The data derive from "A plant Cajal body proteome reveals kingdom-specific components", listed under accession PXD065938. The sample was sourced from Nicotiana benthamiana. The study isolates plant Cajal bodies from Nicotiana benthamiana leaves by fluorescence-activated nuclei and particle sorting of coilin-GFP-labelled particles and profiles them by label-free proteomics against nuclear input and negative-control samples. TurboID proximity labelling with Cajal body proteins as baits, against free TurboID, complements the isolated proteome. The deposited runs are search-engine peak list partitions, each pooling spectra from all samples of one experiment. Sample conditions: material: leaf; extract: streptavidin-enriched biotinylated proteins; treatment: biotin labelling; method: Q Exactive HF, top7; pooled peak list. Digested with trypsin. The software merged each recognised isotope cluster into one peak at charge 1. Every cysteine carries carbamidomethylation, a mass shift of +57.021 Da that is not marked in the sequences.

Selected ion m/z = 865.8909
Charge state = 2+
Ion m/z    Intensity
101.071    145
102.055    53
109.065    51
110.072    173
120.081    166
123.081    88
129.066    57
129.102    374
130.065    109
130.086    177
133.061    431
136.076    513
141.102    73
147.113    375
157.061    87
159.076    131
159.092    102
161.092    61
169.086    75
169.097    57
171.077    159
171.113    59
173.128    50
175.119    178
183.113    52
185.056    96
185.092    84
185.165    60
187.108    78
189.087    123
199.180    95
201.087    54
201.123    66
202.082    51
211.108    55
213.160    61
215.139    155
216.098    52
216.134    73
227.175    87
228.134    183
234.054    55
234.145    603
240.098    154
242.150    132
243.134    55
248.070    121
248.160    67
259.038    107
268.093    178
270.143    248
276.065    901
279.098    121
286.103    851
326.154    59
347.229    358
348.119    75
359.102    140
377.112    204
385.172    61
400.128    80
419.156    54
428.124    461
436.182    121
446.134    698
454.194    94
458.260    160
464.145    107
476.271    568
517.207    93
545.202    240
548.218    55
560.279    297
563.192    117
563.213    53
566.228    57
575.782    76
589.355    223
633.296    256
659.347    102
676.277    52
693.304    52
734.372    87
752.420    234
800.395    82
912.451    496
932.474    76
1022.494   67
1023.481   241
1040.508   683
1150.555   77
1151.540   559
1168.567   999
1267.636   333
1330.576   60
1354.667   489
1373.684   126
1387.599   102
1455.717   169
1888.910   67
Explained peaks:
- 147.11: y1
- 234.15: y2
- 347.23: y3
- 476.27: y4
- 589.36: y5
- 752.42: y6
- 912.45: y7
- 1040.51: y8
- 1168.57: y9
- 1267.64: y10
- 1354.67: y11
- 1455.72: y12
- 276.07: b2
- 377.11: b3
- 464.15: b4
- 563.21: b5
- 129.10: y1-18
- 130.09: y1-17
- 216.13: y2-18
- 458.26: y4-18
- 1022.49: y8-18
- 1023.48: y8-17
- 1150.56: y9-18
- 1151.54: y9-17
- 575.78: y9-18(2+)
- 359.10: b3-18
- 446.13: b4-18
- 545.20: b5-18
- 248.07: a2
- 161.09: int(TS-28)
- 169.10: int(SV-18)
- 171.08: int(TS-18)
- 173.13: int(LS-28)
- 183.11: int(LS-18)
- 187.11: int(SV)
- 189.09: int(TS)
- 201.12: int(LS)
- 215.14: int(IE-28)
- 228.13: int(VQ)
- 243.13: int(IE)
- 566.23: int(CYIE)
- 101.07: Q immonium
- 102.06: E immonium
- 136.08: Y immonium
ID: DCTSVQQCYIELSK (prob. 0.99)
Mods: only the fixed ones
Precursor mass error: +1.2 ppm
Share of listed intensity explained: 62%
Bond coverage: 12 of 13
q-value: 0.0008
Measured neutral mass: 1729.767 Da
Order not shown by the fragments: D1-C2